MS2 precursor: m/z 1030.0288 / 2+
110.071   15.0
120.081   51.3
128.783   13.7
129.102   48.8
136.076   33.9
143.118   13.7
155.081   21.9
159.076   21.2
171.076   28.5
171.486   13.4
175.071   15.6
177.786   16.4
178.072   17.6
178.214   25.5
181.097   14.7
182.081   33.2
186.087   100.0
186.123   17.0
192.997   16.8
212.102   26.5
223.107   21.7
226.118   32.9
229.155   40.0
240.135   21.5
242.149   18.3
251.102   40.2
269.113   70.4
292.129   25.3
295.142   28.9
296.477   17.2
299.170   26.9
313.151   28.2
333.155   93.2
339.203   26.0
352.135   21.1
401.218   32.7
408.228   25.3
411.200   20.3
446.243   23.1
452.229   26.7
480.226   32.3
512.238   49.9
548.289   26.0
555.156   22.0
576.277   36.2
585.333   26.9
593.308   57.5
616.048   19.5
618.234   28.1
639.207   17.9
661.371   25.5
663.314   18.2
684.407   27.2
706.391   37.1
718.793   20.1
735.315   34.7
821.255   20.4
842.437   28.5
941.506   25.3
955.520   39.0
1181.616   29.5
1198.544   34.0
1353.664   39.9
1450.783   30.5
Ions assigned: 120.08 -> immonium F | 136.08 -> immonium Y | 182.08 -> y1 | 186.09 -> b2 | 251.10 -> y2-H2O | 269.11 -> y2 | 333.16 -> b3 | 408.23 -> FFL internal | 452.23 -> a4 | 480.23 -> b4 | 512.24 -> y5 | 576.28 -> b5-NH3 | 593.31 -> b5 | 706.39 -> b6 | 1353.66 -> y13
Leading candidate: GQFFLIQEKGQSALVGSSY (very likely, 90%)
Mods: none | Calculated monoisotopic mass: 2058.0422 Da | Share of listed intensity explained: 38% | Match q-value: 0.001 | From protein: Glucose-6-phosphate exchanger SLC37A4 (SLC37A4, O43826) | Residues: 247-265

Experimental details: Sample species: Homo sapiens. Sample conditions: extract: HLA-I bound peptides (immunoprecipitation). Digestion enzyme: none used. Tandem mass spectra were obtained on Orbitrap Fusion Lumos by means of HCD fragmentation.